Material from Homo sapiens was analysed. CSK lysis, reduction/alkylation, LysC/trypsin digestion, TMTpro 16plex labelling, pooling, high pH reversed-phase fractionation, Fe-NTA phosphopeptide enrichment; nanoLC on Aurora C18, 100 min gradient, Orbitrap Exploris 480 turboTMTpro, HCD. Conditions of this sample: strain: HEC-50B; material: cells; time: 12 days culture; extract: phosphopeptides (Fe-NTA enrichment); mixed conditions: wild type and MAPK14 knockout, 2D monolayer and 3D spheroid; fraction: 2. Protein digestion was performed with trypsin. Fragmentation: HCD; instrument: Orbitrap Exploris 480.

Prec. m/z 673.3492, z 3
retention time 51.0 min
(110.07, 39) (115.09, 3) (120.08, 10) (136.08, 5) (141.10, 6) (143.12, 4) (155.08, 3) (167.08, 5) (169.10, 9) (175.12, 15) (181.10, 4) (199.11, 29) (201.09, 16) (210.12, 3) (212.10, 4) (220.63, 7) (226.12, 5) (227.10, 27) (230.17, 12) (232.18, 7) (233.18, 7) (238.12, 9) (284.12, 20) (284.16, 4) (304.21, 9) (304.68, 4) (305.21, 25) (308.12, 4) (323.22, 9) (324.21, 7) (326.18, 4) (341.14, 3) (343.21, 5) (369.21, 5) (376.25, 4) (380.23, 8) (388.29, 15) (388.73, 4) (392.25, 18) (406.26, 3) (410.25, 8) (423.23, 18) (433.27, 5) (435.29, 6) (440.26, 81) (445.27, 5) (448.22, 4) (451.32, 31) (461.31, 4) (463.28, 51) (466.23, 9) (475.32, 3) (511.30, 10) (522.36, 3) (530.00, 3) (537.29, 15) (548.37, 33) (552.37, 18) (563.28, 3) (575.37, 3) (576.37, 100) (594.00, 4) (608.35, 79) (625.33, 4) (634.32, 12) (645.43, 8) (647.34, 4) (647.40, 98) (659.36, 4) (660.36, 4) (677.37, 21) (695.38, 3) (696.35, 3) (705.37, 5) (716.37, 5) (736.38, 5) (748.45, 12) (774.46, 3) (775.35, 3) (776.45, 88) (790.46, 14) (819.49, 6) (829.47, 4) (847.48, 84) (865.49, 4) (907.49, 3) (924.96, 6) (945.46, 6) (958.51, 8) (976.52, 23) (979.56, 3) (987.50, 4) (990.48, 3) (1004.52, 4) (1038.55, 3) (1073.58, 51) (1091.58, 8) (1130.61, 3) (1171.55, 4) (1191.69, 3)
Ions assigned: {"y1": 175.12, "y3": 343.21, "y4": 440.26, "y4++": 220.63, "y5": 511.30, "y6": 608.35, "y6++": 304.68, "y7": 775.35, "y9": 945.46, "y11": 1171.55, "b1": 392.25, "b2": 463.28, "b3": 576.37, "b4": 647.40, "b5": 776.45, "b6": 847.48, "b8": 1073.58, "b9": 1130.61, "y3-NH3": 326.18, "y4-NH3": 423.23, "y7-H3PO4": 677.37, "y8-H3PO4": 790.46, "y10-H3PO4": 976.52, "y11-H3PO4++": 537.29, "b2-H2O": 445.27, "b6-H2O": 829.47, "a2": 435.29, "a3": 548.37, "a5": 748.45, "a6": 819.49, "int AP-CO": 141.10, "int AP": 169.10, "int PE-CO": 199.11, "int AE": 201.09, "int PE": 227.10, "int PEG": 284.12, "tag ion": 305.21}
Peptide: [TMTpro]-SALAEAPEGLS[Phospho]PAPPAR
Conf.: 0.99
Close rivals: none
Molecular formula: C79[13C]7H142N21[15N]2O30P | Cleavages seen: 14 of 16 | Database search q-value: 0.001 | Protein: Ubiquitin carboxyl-terminal hydrolase 42 (USP42, Q9H9J4) | Location: 846-862 | Species: Homo sapiens | Peptide ends: one end was not made by the enzyme | Order not fixed by the main ion series: P7-E8, P15-A16